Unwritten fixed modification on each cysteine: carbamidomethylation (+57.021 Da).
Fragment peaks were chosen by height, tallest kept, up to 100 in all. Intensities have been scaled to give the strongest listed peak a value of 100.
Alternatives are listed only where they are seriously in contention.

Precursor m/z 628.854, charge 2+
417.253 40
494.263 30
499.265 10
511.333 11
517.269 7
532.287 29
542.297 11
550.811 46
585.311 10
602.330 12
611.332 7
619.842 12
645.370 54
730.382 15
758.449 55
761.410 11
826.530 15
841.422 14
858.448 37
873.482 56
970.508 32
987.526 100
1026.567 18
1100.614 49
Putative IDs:
1. GVLNDLLDNRK (near certain, 99%)
PTMs: none
Molecular formula: C53H93N17O18
Backbone bonds with an ion: 7 of 10
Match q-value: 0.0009
Protein match: ATP synthase subunit b, chloroplastic (atpF, P56759)
Species: Arabidopsis thaliana
Measured neutral mass: 1255.693 Da
Order taken from the database: G1-V2, N9-K11
Identified fragments: 417.253 [y3], 494.263 [y8^2+], 499.265 [int LDNR], 532.287 [y4], 542.297 [y9-17^2+], 550.811 [y9^2+], 619.842 [precursor-18^2+], 645.370 [y5], 758.449 [y6], 873.482 [y7], 970.508 [y8-17], 987.526 [y8], 1100.614 [y9]

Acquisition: Sample source (organism): Arabidopsis thaliana. Sample conditions: strain: Col-0; time: 2.5 weeks growth; medium: soil, 16 hour photoperiod. Proteolytic enzyme: trypsin. MS/MS acquired on Q Exactive.